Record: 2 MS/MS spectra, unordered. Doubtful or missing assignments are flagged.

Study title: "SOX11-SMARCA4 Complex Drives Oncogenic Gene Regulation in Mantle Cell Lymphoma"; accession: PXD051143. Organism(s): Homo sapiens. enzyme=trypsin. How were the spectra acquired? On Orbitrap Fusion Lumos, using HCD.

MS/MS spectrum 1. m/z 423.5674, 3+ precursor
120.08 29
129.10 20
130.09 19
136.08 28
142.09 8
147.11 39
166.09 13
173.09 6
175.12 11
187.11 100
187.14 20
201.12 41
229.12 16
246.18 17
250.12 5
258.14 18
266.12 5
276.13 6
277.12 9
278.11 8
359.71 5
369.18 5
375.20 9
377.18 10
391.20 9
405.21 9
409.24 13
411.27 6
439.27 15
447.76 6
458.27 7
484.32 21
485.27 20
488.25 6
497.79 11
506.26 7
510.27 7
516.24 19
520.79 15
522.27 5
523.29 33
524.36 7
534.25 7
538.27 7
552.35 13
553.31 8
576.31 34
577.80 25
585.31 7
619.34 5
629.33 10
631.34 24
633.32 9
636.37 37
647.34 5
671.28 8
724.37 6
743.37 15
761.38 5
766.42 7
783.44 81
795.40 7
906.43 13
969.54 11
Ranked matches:
#1 VEAK[Carboxymethyl]FINYVK, 75%
Annotation: 147.11: y1, 246.18: y2, 409.24: y3, 523.29: y4, 636.37: y5, 783.44: y6, 969.54: y7, 485.27: y7²⁺, 520.79: y8²⁺, 585.31: y9²⁺, 229.12: b2, 633.32: b5, 129.10: y1-H2O, 130.09: y1-NH3, 506.26: y4-NH3, 619.34: y5-NH3, 766.42: y6-NH3, 576.31: y9-H2O²⁺, 201.12: a2, 250.12: int NY-CO, 258.14: int AK[Carboxymethyl], 278.11: int NY, 375.20: int FIN, 377.18: int NYV, 391.20: int INY, 405.21: int AK[Carboxymethyl]F, 534.25: int EAK[Carboxymethyl]F, 538.27: int FINY, 120.08: imm(F), 136.08: imm(Y)

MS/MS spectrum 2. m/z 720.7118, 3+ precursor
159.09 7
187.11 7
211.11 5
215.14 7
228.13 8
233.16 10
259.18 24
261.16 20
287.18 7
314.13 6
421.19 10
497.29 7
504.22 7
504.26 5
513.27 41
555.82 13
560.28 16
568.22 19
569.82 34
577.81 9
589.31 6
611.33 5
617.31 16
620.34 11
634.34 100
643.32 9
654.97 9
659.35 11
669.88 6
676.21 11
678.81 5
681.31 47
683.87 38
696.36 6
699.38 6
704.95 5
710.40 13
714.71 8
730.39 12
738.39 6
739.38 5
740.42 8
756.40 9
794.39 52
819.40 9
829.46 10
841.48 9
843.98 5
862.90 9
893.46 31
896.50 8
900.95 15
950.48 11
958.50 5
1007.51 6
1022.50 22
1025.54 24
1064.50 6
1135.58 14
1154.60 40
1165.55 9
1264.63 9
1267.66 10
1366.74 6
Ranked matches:
#1 FLVHNVK[Carboxymethyl]ELEVLLM[Oxidation]C[Carbamidomethyl]NK, 75%
Annotation: 421.19: y3, 568.22: y4, 681.31: y5, 794.39: y6, 893.46: y7, 1022.50: y8, 1135.58: y9, 1264.63: y10, 900.95: y14²⁺, 261.16: b2, 497.29: b4, 611.33: b5, 710.40: b6, 896.50: b7, 1025.54: b8, 513.27: b8²⁺, 569.82: b9²⁺, 1267.66: b10, 634.34: b10²⁺, 1366.74: b11, 683.87: b11²⁺, 740.42: b12²⁺, 950.48: b15²⁺, 1007.51: b16²⁺, 504.22: y4-CH4SO, 617.31: y5-CH4SO, 730.39: y6-CH4SO, 829.46: y7-CH4SO, 233.16: a2, 699.38: precursor-CH4SO³⁺, 714.71: precursor-H2O³⁺